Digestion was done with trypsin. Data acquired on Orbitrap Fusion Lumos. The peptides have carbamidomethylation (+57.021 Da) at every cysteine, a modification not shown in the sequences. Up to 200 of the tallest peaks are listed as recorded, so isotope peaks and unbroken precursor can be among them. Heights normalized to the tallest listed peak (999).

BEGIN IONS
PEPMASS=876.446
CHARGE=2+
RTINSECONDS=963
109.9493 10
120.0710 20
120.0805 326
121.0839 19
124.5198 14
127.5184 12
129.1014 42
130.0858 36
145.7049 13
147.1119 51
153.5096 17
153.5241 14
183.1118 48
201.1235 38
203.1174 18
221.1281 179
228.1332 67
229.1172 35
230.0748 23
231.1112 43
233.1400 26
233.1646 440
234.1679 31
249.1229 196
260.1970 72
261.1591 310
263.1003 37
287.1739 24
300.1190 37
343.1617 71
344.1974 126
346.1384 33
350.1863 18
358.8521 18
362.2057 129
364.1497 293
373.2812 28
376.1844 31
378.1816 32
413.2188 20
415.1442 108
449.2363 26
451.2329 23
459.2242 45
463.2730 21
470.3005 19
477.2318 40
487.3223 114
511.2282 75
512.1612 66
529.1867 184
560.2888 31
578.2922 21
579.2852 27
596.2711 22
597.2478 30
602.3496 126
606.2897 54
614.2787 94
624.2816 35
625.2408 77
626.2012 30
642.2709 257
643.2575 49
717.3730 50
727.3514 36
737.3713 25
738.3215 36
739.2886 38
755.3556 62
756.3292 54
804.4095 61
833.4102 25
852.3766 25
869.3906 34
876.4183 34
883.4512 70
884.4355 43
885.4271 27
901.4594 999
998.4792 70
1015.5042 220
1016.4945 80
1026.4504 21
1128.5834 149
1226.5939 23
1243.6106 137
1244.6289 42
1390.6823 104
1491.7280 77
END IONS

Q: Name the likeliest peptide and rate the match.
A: LFTFDLNPSDDNILK
Match probability: 99%

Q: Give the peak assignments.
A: 147.1119 is y1+ +K, 260.1970 is y2+ +L, 373.2812 is y3+ +I, 487.3223 is y4+ +N, 602.3496 is y5+ +D, 717.3730 is y6+ +D, 804.4095 is y7+ +S, 901.4594 is y8+ +P, 451.2329 is y8++, 1015.5042 is y9+ +N, 1128.5834 is y10+ +L, 1243.6106 is y11+ +D, 1390.6823 is y12+ +F, 1491.7280 is y13+ +T, 261.1591 is b2+ +LF, 362.2057 is b3+ +T, 129.1014 is y1-H2O+, 130.0858 is y1-NH3+, 470.3005 is y4-NH3+, 883.4512 is y8-H2O+, 884.4355 is y8-NH3+, 998.4792 is y9-NH3+, 1226.5939 is y11-NH3+, 344.1974 is b3-H2O+, 606.2897 is b5-H2O+, 833.4102 is b7-H2O+, 233.1646 is a2+, 201.1235 is DL-CO internal, 221.1281 is FT-CO internal, 228.1332 is LN internal, 229.1172 is DL internal, 230.0748 is DN internal, 231.1112 is FT-H2O internal, 249.1229 is FT internal, 263.1003 is FD internal, 300.1190 is PSD internal, 343.1617 is DLN internal, 346.1384 is TFD-H2O internal, 364.1497 is TFD internal, 376.1844 is FDL internal, 415.1442 is PSDD internal, 477.2318 is TFDL internal, 529.1867 is PSDDN internal, 642.2709 is PSDDNI internal, 120.0805 is F immonium, 121.0839 is F immonium 13C, 234.1679 is a2+ 13C

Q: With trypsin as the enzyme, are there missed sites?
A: Zero.

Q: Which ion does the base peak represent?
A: The ion y8+ gives the peak at m/z 901.4594; it corresponds to the last 8 residues (PSDDNILK), charge 1+.

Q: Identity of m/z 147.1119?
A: m/z 147.1119 represents y1+, namely the last residue (K), charge 1+.

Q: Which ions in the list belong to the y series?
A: y1, y2, y3, y4, y5, y6, y7, y8, y9, y10, y11, y12 and y13.